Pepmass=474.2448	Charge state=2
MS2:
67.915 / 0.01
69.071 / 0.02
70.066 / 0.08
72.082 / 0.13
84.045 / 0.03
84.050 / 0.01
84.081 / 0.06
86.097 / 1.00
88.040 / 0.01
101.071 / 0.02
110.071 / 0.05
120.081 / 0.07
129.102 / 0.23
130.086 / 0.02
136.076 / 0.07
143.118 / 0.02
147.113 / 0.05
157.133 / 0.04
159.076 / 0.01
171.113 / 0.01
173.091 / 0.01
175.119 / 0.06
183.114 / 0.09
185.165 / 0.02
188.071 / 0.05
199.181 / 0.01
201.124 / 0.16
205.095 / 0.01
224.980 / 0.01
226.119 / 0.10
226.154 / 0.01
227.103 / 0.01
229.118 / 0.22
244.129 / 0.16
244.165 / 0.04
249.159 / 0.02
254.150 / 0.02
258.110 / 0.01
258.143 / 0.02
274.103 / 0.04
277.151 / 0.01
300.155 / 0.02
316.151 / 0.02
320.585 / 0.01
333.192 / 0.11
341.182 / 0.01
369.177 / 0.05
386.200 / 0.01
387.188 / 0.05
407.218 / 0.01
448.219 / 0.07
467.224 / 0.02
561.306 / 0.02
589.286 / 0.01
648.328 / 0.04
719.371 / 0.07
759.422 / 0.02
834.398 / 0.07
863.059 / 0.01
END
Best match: IDASIDKW 99%
Modifications: none | Formula: C43H66N10O14 | Species: Verticillium dahliae | Neutral mass: 946.475 Da | Cleavage: one end was not made by the enzyme
Marked peaks:
ion	m/z
Imm-K-NH3	84.081
Imm-L/I	86.097
Imm-D	88.040
AS internal	159.076
a2	201.124
y1	205.095
b2	229.118
DK internal	244.129
DAS internal	274.103
b3	300.155
SID internal	316.151
y2	333.192
b4-H2O	369.177
b4	387.188
y3	448.219
y4	561.306
y5	648.328
y6	719.371
y7	834.398

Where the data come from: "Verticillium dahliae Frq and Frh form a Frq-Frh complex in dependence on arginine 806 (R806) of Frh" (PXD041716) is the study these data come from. The sample was prepared from Verticillium dahliae JR2. Enzyme: trypsin. MS instrument: Q Exactive HF. These are deconvoluted peaks, so an ion of higher charge, the precursor included, can appear at its 1+ m/z.